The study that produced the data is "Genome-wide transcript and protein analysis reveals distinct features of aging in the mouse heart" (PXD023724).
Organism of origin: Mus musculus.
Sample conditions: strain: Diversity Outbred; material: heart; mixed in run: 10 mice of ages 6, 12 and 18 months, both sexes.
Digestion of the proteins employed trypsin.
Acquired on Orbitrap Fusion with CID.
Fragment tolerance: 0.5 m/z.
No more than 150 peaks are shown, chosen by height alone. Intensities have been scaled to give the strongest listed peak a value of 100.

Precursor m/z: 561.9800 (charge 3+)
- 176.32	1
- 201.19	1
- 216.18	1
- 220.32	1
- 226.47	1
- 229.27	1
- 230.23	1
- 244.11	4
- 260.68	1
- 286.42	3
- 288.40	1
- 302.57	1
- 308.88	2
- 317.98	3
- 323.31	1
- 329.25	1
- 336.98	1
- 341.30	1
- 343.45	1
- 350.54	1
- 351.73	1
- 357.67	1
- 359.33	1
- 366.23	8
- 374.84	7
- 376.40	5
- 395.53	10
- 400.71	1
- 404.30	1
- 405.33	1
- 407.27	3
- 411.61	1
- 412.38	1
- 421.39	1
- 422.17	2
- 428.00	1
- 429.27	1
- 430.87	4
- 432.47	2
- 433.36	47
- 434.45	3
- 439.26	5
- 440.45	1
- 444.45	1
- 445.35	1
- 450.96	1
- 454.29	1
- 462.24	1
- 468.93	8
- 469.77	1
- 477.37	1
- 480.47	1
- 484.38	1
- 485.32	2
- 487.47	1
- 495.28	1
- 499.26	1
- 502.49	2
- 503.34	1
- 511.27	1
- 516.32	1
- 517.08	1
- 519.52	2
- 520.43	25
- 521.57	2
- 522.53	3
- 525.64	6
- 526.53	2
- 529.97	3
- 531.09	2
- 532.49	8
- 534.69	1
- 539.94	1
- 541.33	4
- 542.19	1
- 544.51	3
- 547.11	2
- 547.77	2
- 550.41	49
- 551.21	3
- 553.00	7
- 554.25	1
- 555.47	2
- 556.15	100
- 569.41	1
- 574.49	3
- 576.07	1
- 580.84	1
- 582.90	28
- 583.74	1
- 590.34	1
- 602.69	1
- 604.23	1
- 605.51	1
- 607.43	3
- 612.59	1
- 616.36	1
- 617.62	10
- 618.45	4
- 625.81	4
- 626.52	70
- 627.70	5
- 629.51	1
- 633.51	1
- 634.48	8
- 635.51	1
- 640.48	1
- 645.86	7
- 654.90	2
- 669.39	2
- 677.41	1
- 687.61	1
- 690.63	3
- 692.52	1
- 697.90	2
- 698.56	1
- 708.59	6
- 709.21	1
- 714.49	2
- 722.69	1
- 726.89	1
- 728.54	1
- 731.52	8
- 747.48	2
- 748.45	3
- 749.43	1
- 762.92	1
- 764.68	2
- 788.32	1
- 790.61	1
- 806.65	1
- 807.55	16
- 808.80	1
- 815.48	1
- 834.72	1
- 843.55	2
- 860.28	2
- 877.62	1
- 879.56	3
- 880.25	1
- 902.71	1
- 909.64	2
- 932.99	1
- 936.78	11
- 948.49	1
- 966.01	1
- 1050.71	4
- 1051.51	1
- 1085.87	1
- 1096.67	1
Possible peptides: {"(tmt)-YTLTVENNSGK(tmt)": 0.99}
Modified residues: a TMT 6/10/11-plex tag on the N-terminus and a TMT 6/10/11-plex tag on K11
Precursor mass error: -3.8 ppm
Explained intensity: 62%
Cleavages seen: 8 of 10
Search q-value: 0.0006
Protein: Titin (Ttn, A2ASS6)
Location: 30215-30225
Protein's organism: Mus musculus
Identified fragments:
p-H2O^3: 556.15
b9^2: 626.52
y2: 433.36
b8^2: 582.90
y3: 520.43
b5: 807.55
b6: 936.78
b9-H2O^2: 617.62
b5-H2O^2: 395.53
y5-NH3: 731.52
b6^2: 468.93
y4: 634.48
y5^2: 374.84
b4: 708.59
y1: 376.40
y6^2: 439.26
b7: 1050.71
b3: 607.43
y2 iso1: 434.45
y5: 748.45
y3-H2O: 502.49
y3 iso1: 521.57
y5 iso1: 749.43
y4 iso1: 635.51
y3-H2O iso1: 503.34
b7 iso1: 1051.51